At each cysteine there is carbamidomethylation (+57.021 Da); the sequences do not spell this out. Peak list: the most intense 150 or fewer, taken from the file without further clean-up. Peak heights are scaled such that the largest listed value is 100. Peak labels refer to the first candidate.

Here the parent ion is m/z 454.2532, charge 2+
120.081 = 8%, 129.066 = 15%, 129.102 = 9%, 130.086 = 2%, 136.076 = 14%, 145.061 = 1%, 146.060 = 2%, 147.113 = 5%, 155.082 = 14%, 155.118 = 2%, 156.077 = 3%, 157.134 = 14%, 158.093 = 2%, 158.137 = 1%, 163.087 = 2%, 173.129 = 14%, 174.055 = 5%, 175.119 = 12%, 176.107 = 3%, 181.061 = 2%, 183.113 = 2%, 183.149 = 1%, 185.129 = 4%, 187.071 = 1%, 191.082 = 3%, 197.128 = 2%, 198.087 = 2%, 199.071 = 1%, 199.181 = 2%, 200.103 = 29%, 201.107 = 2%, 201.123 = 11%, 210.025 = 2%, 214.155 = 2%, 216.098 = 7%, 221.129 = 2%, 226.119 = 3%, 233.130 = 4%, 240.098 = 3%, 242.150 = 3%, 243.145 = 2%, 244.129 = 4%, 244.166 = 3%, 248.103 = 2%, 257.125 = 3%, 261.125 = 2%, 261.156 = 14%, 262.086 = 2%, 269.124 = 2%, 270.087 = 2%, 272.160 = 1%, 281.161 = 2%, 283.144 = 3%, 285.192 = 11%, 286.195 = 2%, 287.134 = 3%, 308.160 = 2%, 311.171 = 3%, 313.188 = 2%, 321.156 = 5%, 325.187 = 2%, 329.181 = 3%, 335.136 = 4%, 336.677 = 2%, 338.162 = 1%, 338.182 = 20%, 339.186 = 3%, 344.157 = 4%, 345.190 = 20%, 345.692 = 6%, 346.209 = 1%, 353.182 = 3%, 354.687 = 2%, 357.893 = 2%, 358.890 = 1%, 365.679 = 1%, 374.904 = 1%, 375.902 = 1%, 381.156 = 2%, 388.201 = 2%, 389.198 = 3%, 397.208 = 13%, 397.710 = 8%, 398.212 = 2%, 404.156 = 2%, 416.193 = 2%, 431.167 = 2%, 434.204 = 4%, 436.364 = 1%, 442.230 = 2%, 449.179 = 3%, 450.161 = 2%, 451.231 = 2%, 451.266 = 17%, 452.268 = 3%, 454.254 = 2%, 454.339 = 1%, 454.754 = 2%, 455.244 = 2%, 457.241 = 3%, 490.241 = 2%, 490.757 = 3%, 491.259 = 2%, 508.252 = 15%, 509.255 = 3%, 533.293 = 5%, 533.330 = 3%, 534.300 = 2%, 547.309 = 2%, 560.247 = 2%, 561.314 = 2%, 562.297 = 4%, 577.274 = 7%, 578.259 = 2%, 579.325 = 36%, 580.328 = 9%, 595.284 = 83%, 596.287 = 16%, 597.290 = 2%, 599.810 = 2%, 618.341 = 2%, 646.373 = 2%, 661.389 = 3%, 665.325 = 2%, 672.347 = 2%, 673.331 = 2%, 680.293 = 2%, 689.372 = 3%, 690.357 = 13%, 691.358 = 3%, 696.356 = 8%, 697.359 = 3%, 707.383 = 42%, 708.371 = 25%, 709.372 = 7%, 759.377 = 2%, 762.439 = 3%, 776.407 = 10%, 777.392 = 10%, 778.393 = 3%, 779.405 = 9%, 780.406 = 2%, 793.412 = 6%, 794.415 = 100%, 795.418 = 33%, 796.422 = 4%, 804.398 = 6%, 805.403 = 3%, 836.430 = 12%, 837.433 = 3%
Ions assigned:
  175.119 y1 +R
  338.182 y2 +Y
  451.266 y3 +I
  579.325 y4 +Q
  707.383 y5 +Q
  794.415 y6 +S
  201.123 b2 +IS
  329.181 b3 +Q
  457.241 b4 +Q
  158.093 y1-NH3
  321.156 y2-NH3
  561.314 y4-H2O
  562.297 y4-NH3
  690.357 y5-NH3
  776.407 y6-H2O
  777.392 y6-NH3
  389.198 y6-NH3^2
  183.113 b2-H2O
  311.171 b3-H2O
  173.129 a2
  454.254 precursor^2
  344.157 internal SQQ
  136.076 Y immonium
  339.186 y2 13C
  452.268 y3 13C
  454.754 precursor^2 13C
  580.328 y4 13C
  691.358 y5-NH3 13C
  778.393 y6-NH3 13C
  795.418 y6 13C
  796.422 y6 13C2
Possible identities:
* ISQQIYR (0.99)
Elemental formula: C40H66N12O12; Theoretical neutral mass: 906.4923 Da; Precursor mass error: -0.5 ppm; Explained intensity: 40%; Residues whose order the peaks leave open: none

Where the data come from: Protein cleavage by trypsin. MS/MS acquired on Q Exactive HF.